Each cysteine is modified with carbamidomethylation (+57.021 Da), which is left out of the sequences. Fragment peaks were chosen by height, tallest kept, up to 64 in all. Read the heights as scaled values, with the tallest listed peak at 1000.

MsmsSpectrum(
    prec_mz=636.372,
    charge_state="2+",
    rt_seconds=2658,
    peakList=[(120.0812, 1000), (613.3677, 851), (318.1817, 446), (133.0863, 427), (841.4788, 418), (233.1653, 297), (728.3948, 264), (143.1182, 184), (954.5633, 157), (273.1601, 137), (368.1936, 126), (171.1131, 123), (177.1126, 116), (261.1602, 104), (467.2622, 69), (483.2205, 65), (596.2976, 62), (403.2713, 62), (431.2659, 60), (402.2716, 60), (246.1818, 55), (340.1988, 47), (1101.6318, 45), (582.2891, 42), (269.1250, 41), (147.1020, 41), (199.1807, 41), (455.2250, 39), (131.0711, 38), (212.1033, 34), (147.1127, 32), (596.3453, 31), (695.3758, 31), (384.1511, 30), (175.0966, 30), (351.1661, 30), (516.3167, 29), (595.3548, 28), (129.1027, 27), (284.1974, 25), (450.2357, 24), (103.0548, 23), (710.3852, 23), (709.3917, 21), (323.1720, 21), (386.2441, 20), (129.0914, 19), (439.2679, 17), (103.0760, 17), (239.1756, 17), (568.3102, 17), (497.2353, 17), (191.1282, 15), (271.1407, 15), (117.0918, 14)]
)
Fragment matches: 147.1127: y1; 246.1818: y2; 402.2716: y4; 516.3167: y5; 613.3677: y6; 728.3948: y7; 841.4788: y8; 954.5633: y9; 1101.6318: y10; 171.1131: b2; 318.1817: b3; 431.2659: b4; 129.1027: y1-H2O; 596.3453: y6-NH3; 710.3852: y7-H2O; 143.1182: a2; 403.2713: a4; 212.1033: PN internal; 233.1653: LF-CO internal; 261.1602: LF internal; 269.1250: PNG internal; 271.1407: NGV internal; 368.1936: PNGV internal; 384.1511: DPNG internal; 467.2622: PNGVV internal; 120.0812: immonium F
Candidate: GLFIIDPNGVVK
Match confidence: very high, 99%
Modifications: none
Bond coverage: 9 of 11
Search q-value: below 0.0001

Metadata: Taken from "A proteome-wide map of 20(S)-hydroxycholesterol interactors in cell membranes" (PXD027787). Organism(s): Mus musculus. Sample details: strain: NIH3T3; material: cell lysate; extract: biotinylated 20(S)-hydroxycholesterol probe pulldown. Proteins were proteolysed with trypsin. Fragmentation: HCD.